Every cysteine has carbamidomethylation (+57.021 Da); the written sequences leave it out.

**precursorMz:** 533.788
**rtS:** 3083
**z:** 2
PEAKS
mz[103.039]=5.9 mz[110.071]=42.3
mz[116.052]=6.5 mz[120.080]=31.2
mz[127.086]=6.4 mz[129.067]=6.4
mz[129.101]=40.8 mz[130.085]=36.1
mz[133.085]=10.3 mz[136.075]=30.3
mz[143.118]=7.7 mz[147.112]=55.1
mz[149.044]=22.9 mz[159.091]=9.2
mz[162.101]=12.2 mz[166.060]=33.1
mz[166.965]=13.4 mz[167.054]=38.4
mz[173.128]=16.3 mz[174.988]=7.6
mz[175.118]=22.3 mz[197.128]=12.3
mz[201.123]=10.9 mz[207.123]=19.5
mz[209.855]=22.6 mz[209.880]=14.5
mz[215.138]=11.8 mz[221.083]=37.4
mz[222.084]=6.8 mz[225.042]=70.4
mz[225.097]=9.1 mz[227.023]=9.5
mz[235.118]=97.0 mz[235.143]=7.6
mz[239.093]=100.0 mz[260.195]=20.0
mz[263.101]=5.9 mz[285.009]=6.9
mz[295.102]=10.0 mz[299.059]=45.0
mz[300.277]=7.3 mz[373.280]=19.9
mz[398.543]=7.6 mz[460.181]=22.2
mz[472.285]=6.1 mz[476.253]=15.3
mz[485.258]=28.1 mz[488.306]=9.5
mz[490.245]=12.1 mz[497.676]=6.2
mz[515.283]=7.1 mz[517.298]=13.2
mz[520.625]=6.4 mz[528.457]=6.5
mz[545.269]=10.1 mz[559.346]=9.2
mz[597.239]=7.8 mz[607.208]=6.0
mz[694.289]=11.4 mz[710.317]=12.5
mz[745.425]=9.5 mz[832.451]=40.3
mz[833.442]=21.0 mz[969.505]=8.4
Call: PHSWADLLK, 99%
Formula: C50H75N13O13 | Calculated mass: 1065.5607 Da | Bonds covered: 8 of 8 | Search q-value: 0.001 | Order taken from the database: none
Annotation: 110.071 is immonium H, 129.101 is y1-18, 130.085 is y1-17, 147.112 is y1, 159.091 is immonium W, 207.123 is a2, 235.118 is b2, 260.195 is y2, 373.280 is y3, 460.181 is SWAD internal, 476.253 is y8-18(2+), 485.258 is y8(2+), 488.306 is y4, 559.346 is y5, 694.289 is b6, 745.425 is y6, 832.451 is y7, 969.505 is y8

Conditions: Proteolysis: trypsin. The mass spectrometer was Q Exactive HF-X.